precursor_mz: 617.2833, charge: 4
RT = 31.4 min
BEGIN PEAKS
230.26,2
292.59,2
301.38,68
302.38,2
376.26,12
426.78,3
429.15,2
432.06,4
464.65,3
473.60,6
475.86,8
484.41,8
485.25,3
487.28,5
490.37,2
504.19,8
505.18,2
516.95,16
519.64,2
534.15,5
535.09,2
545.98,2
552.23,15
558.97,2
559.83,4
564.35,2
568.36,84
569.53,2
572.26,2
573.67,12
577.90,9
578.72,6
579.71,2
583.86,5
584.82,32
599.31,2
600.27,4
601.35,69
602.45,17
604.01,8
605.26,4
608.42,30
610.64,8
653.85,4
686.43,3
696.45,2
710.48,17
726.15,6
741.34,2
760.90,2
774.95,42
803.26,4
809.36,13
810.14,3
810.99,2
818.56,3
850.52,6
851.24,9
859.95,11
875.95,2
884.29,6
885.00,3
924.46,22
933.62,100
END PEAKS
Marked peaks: y1 +K(tmt) at 376.26, y2 +Q at 504.19, y3 +P at 601.35, y3(2+) at 301.38, b6(2+) at 484.41, b9(2+) +GS(ph)D at 653.85, b10(2+) +I at 710.48, b11(2+) +E at 774.95, b14(2+) +STE at 933.62, y2-NH3 at 487.28, b3-H2O at 552.23, b11-H3PO4(2+) at 726.15, b12-H2O(2+) at 809.36, b13-H2O(2+) at 859.95, b14-H3PO4(2+) at 884.29, b14-H2O(2+) at 924.46, y2 M+1 at 505.18, y3 M+1 at 602.45
Proposed peptides: {"(tmt)-SRPTS(ph)EGS(ph)DIESTEPQK(tmt)": 0.45, "(tmt)-SRPT(ph)SEGS(ph)DIESTEPQK(tmt)": 0.20, "(tmt)-S(ph)RPTSEGS(ph)DIESTEPQK(tmt)": 0.20, "something else": 0.15}
Same sequence; the site is what is uncertain.
From protein: La-related protein 7 (LARP7, Q4G0J3)
Protein's organism: Homo sapiens
Observed mass: 2465.104 Da

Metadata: Sample: Homo sapiens. Experimental condition: strain: HEK293T; material: cells; extract: phosphopeptide enrichment (Fe-NTA); fraction: 2. Digestion of the proteins employed trypsin. Measured on Orbitrap Fusion Lumos (CID). Expect fragment mass errors of up to 0.5 m/z.